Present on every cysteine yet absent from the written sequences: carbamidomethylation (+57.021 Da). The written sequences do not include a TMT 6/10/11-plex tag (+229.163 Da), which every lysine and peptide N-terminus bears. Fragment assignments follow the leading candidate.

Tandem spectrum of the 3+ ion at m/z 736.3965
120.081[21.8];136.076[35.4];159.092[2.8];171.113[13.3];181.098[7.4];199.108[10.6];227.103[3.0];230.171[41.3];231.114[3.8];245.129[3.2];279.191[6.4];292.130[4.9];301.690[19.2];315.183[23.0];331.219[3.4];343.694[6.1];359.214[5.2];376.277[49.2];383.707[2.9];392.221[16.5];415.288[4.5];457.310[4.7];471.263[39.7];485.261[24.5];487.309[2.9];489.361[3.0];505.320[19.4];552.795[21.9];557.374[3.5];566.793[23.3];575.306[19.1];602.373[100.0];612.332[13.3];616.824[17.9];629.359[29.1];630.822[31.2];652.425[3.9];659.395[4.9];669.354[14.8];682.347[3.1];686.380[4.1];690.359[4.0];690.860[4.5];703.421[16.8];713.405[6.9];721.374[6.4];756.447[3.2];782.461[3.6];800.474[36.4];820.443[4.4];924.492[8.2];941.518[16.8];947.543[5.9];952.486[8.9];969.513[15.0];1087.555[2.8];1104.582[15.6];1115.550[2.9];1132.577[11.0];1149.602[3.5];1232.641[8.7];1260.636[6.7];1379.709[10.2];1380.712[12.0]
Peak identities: 376.277 y1, 505.320 y2, 602.373 y3, 301.690 y3 2+, 703.421 y4, 800.474 y5, 947.543 y6, 457.310 b2, 629.359 b4, 315.183 b4 2+, 686.380 b5, 343.694 b5 2+, 392.221 b6 2+, 969.513 b7, 485.261 b7 2+, 1132.577 b8, 566.793 b8 2+, 1260.636 b9, 630.822 b9 2+, 487.309 y2-H2O, 782.461 y5-H2O, 612.332 b4-NH3, 669.354 b5-NH3, 383.707 b6-NH3 2+, 952.486 b7-NH3, 1115.550 b8-NH3, 941.518 a7, 1104.582 a8, 1232.641 a9, 171.113 int PT-CO, 181.098 int PT-H2O, 199.108 int PT, 227.103 int PE, 245.129 int FP, 292.130 int YQ, 120.081 imm F, 136.076 imm Y, 159.092 imm W, 230.171 cleaved tag
Call: ARGDGPWYQFPTPEK
Confidence in the match: 0.99
Modified residues: only the fixed ones | Chemical formula: C97[13C]8H153N23[15N]2O27 | Monoisotopic mass: 2206.1577 Da | Mass error: +4.5 ppm | Organism: Mus musculus | Measured neutral mass: 2206.168 Da | Order taken from the database: A1-R2, G3-D4

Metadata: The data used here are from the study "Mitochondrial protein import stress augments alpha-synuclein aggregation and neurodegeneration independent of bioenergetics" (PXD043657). Sample from Mus musculus. The sample: material: spinal cord, Triton X-100 insoluble fraction; extract: 0.5% Triton X-100 insoluble fraction. The protein sample was treated with trypsin for digestion. Data acquired on Orbitrap Fusion Lumos.